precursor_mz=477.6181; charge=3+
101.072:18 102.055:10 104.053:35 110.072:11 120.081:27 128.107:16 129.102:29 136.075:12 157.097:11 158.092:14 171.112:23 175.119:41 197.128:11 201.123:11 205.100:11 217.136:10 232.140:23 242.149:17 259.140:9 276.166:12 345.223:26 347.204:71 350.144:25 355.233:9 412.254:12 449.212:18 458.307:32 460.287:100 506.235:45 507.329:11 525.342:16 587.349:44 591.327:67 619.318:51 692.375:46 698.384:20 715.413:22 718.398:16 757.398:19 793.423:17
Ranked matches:
1) [Acetyl]-LKGAILTTMLATR | 85%
Modified residues: acetylation on the N-terminus; Elemental formula: C63H115N17O18S; Calculated mass: 1429.8327 Da; Precursor mass error: -0.1 ppm; Share of listed intensity explained: 51%; Backbone bonds with an ion: 10 of 12; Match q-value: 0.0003; Neutral mass: 1429.832 Da
Peak annotations: 460.287 y4 | 347.204 y3 | 591.327 y5 | 692.375 y6 | 175.119 y1 | 104.053 immonium M | 171.112 b3^2 | 242.149 int GAI | 793.423 y7 | 525.342 b5 | 128.107 a1 | 158.092 y1-NH3 | 412.254 b4 | 276.166 y2 | 507.329 b5-H2O | 355.233 int GAIL | 259.140 y2-NH3

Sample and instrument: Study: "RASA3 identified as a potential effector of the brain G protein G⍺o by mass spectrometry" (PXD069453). Sample origin: Mus musculus. Cleavage enzyme: trypsin. The mass spectrometer was Q Exactive Plus.